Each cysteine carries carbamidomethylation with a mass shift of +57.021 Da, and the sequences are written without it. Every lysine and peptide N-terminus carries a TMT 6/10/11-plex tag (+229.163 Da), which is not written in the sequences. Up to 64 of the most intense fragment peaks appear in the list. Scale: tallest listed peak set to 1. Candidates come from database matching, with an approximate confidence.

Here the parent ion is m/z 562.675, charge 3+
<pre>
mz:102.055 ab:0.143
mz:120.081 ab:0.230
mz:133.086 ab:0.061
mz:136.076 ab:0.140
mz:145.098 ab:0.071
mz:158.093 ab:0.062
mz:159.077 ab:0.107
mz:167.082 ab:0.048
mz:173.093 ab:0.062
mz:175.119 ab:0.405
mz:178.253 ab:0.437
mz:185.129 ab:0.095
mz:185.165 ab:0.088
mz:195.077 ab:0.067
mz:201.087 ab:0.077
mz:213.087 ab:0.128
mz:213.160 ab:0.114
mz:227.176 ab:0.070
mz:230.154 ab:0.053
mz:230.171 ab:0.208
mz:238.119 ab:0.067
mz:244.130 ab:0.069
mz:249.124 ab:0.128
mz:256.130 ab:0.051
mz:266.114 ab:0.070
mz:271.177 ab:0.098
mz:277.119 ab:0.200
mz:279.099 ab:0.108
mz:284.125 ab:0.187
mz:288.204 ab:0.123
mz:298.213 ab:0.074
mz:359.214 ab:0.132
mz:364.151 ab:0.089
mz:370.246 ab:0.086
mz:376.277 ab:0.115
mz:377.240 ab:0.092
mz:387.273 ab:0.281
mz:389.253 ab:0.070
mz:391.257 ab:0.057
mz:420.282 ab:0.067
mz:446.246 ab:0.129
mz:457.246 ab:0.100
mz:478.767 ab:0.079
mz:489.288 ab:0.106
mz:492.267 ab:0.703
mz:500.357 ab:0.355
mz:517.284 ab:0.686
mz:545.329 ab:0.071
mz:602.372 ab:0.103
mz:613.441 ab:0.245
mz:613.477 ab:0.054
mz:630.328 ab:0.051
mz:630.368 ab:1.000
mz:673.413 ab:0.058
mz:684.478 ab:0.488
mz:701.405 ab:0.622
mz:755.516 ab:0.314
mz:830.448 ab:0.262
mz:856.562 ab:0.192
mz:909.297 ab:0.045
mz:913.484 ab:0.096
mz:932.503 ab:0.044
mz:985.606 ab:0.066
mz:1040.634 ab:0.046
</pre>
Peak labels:
| m/z | ion |
|---|---|
| 175.119 | y1 +R |
| 288.204 | y2 +L |
| 387.273 | y3 +V |
| 500.357 | y4 +L |
| 613.441 | y5 +L |
| 684.478 | y6 +A |
| 755.516 | y7 +A |
| 856.562 | y8 +T |
| 985.606 | y9 +E |
| 359.214 | b1 +E |
| 446.246 | b2 +S |
| 517.284 | b3 +A |
| 630.368 | b4 +L |
| 701.405 | b5 +A |
| 830.448 | b6 +E |
| 158.093 | y1-NH3 |
| 271.177 | y2-NH3 |
| 370.246 | y3-NH3 |
| 913.484 | b7-H2O |
| 489.288 | a3 |
| 602.372 | a4 |
| 673.413 | a5 |
| 145.098 | int(TA-CO) |
| 159.077 | int(SA) |
| 173.093 | int(TA) |
| 185.129 | int(AL) |
| 185.165 | int(LV-CO) |
| 201.087 | int(AE) |
| 213.160 | int(LV) |
| 227.176 | int(LL) |
| 244.130 | int(TAA) |
| 298.213 | int(ALL) |
| 102.055 | imm E |
| 230.171 | intact tag |
First choice: ESALAETAALLVLR, probability 99%
Calculated mass: 1684.9926 Da; Cleavages seen: 13 of 13; Protein match: Transposase IS3/IS911 family protein (Dhaf_4452, B8FVQ4); Organism: Desulfitobacterium hafniense

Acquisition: The biological material was derived from Desulfitobacterium hafniense DCB-2. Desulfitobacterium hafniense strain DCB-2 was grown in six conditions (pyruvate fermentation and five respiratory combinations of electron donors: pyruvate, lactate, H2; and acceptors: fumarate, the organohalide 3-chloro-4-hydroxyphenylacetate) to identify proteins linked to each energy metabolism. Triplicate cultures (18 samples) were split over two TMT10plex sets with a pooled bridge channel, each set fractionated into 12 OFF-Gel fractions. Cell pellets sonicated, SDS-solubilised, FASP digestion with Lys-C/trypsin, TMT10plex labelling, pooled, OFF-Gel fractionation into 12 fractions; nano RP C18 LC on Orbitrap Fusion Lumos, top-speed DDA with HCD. The sample: strain: DCB-2; material: cells; extract: OFF-Gel peptide fraction; fraction: 02. Proteins were proteolysed with trypsin. Instrument: Orbitrap Fusion Lumos, HCD.